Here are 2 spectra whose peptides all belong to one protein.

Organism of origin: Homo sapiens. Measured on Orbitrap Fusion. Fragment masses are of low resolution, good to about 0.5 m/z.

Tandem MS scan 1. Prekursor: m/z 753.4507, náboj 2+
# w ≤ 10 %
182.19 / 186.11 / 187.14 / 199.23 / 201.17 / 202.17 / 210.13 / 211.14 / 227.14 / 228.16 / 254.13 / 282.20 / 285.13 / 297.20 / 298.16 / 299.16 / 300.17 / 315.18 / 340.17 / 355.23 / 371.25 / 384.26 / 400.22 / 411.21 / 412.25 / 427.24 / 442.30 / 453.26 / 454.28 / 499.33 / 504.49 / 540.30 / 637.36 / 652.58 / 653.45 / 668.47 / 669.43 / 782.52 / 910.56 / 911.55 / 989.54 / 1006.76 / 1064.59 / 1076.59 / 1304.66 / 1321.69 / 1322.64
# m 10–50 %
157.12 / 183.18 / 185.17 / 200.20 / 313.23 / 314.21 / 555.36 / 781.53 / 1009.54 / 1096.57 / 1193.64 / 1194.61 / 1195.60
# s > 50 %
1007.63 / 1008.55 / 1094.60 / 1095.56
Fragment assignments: 371.25 [y3 +SVR[Label:13C(6)15N(4)]]; 442.30 [y4 +A]; 555.36 [y5 +L]; 668.47 [y6 +L]; 781.53 [y7 +L]; 910.56 [y8 +E]; 1007.63 [y9 +P]; 504.49 [y9^2]; 1094.60 [y10 +S]; 1193.64 [y11 +V]; 313.23 [b3 +LAQ]; 412.25 [b4 +V]; 499.33 [b5 +S]; 1064.59 [b10]; 989.54 [y9-H2O]; 1076.59 [y10-H2O]; 652.58 [y12-H2O^2]; 157.12 [a2]; 285.13 [a3]; 384.26 [a4]; 185.17 [y1 or b2]; 669.43 [y6 iso1]; 782.52 [y7 iso1]; 911.55 [y8 iso1]; 1008.55 [y9 iso1]; 1095.56 [y10 iso1]; 1194.61 [y11 iso1]
Peptide: LAQVSPELLLASVR[Label:13C(6)15N(4)], 0.99

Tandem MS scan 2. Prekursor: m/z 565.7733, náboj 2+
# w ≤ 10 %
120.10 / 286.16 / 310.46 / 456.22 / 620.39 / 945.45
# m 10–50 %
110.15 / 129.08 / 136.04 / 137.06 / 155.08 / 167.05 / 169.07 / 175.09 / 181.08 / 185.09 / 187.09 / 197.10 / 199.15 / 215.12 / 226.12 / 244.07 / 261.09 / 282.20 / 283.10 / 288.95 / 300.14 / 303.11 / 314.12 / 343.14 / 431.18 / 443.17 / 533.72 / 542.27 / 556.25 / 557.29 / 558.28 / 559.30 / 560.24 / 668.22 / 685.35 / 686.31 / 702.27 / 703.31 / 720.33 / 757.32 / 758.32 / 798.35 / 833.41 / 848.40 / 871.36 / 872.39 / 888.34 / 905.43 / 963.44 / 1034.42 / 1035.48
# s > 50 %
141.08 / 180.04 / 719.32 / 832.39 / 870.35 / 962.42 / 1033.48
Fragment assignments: 185.09 [y1 +R[Label:13C(6)15N(4)]]; 314.12 [y2 +E]; 443.17 [y3 +E]; 686.31 [y5 +QD]; 757.32 [y6 +A]; 870.35 [y7 +L]; 261.09 [b2 +LM[Oxidation]]; 167.05 [y1-H2O]; 668.22 [y5-H2O]; 556.25 [b5-NH3]; 758.32 [y6 iso1]; 871.36 [y7 iso1]
Peptide: LM[Oxidation]LAQDEER[Label:13C(6)15N(4)], 0.99

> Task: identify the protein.
Exportin-T (XPOT, O43592).

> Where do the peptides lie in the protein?
LAQVSPELLLASVR (415-428), LMLAQDEER (635-643).

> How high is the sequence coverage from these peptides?
2% of the sequence (23 out of 962 residues).